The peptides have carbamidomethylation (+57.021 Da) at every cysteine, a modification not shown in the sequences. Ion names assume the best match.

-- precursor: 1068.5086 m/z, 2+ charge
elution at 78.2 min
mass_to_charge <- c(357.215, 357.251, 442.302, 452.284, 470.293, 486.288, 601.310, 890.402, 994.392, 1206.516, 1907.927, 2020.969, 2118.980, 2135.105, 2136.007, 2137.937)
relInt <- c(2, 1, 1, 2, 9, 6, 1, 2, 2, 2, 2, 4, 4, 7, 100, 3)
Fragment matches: y4 486.29; y5 601.31; y15^2+ 890.40; y17 2020.97; b3 357.22; b4 470.29; b4-18 452.28; a4 442.30; precursor 2136.01
Best hit: DIKIPDDQNFFSDDPLEK
Confidence in the match: 90%
Molecular formula: C95H142N22O34
Precursor mass error: -1.5 ppm
Share of listed intensity explained: 86%
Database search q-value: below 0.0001
Residues whose order the peaks leave open: I2-K3, P5-D13, P15-K18

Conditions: enzyme=trypsin. Instrument | timsTOF Pro.